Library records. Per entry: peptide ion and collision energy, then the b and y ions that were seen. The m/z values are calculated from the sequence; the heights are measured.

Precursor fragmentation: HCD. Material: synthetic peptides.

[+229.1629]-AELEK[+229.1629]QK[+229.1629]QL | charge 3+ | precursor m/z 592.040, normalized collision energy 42
BEGIN PEAKS
132.102 <7> "y(1)"
301.207 <64> "b(1)"
430.250 <100> "b(2)"
515.321 <38> "b(5)(2+)"
543.334 <41> "b(3)"
551.871 <38> "y(5)(2+)"
579.350 <31> "b(6)(2+)"
616.392 <25> "y(6)(2+)"
617.418 <48> "y(3)"
672.377 <65> "b(4)"
672.934 <21> "y(7)(2+)"
737.456 <27> "y(8)(2+)"
745.477 <46> "y(4)"
1029.635 <6> "b(5)"
1102.735 <6> "y(5)"
END PEAKS

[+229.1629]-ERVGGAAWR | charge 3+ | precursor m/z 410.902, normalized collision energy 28
BEGIN PEAKS
175.119 <58> "y(1)"
216.621 <7> "y(3)(2+)"
252.140 <9> "y(4)(2+)"
258.161 <54> "b(2)(2+)"
280.651 <5> "y(5)(2+)"
307.695 <5> "b(3)(2+)"
309.161 <4> "y(6)(2+)"
336.206 <3> "b(4)(2+)"
358.696 <4> "y(7)(2+)"
359.213 <11> "b(1)"
361.198 <22> "y(2)"
364.716 <3> "b(5)(2+)"
400.235 <18> "b(6)(2+)"
432.235 <56> "y(3)"
435.753 <100> "b(7)(2+)"
436.746 <28> "y(8)(2+)"
503.272 <22> "y(4)"
528.793 <78> "b(8)(2+)"
560.294 <28> "y(5)"
617.315 <49> "y(6)"
716.384 <13> "y(7)"
870.500 <10> "b(7)"
END PEAKS

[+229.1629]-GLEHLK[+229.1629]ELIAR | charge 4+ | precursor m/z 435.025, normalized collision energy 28
BEGIN PEAKS
175.119 <6> "y(1)"
333.692 <83> "b(4)(2+)"
359.240 <11> "y(3)"
379.578 <44> "b(6)(3+)"
390.234 <11> "b(5)(2+)"
400.276 <11> "b(2)"
403.594 <22> "y(8)(3+)"
422.592 <39> "b(7)(3+)"
460.287 <17> "b(8)(3+)"
472.324 <11> "y(4)"
479.816 <100> "y(6)(2+)"
529.318 <39> "b(3)"
536.358 <56> "y(7)(2+)"
601.367 <11> "y(5)"
666.377 <11> "b(4)"
END PEAKS

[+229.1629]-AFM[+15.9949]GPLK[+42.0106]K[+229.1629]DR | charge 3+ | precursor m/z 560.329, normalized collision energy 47
BEGIN PEAKS
175.119 <100> "y(1)"
290.146 <8> "y(2)"
301.207 <76> "b(1)"
324.206 <5> "y(3)(2+)"
409.258 <3> "y(4)(2+)"
448.276 <47> "b(2)"
465.800 <3> "y(5)(2+)"
514.327 <9> "y(6)(2+)"
542.837 <20> "y(7)(2+)"
647.404 <7> "y(3)"
652.333 <11> "b(4)"
817.509 <5> "y(4)"
930.593 <4> "y(5)"
1027.646 <4> "y(6)"
1084.668 <6> "y(7)"
1231.703 <3> "y(8)"
END PEAKS